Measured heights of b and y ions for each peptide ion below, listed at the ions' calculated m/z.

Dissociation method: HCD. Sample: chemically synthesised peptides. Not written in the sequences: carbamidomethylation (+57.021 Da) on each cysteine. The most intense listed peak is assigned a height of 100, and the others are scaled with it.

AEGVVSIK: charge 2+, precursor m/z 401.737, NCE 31
602.387; 100 (y6+)
347.229; 64 (y3+)
201.087; 50 (b2+)
446.297; 40 (y4+)
147.113; 29 (y1+)
260.197; 24 (y2+)
731.430; 14 (y7+)
258.108; 12 (b3+)
545.366; 7 (y5+)

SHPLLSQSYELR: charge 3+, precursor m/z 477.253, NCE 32
667.341; 100 (y5+)
225.098; 79 (b2+)
435.235; 60 (b4+)
580.309; 54 (y4+)
288.203; 53 (y2+)
417.246; 45 (y3+)
548.319; 40 (b5+)
175.119; 24 (y1+)
882.432; 11 (y7+)
322.151; 10 (b3+)
795.400; 8 (y6+)
382.208; 7 (b7++)
635.351; 7 (b6+)
290.658; 6 (y4++)
318.179; 6 (b6++)
995.516; 5 (y8+)

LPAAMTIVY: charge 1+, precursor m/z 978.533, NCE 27
698.391; 100 (b7+)
585.307; 94 (b6+)
797.459; 71 (b8+)
484.259; 37 (b5+)
353.218; 20 (b4+)
282.181; 5 (b3+)
281.150; 4 (y2+)
865.449; 4 (y8+)
211.144; 3 (b2+)
697.359; 2 (y6+)
495.281; 1 (y4+)

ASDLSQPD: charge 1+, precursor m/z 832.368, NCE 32
274.103; 100 (b3+)
231.098; 67 (y2+)
387.187; 32 (b4+)
474.219; 21 (b5+)
602.278; 18 (b6+)
134.045; 9 (y1+)
359.156; 4 (y3+)
159.076; 3 (b2+)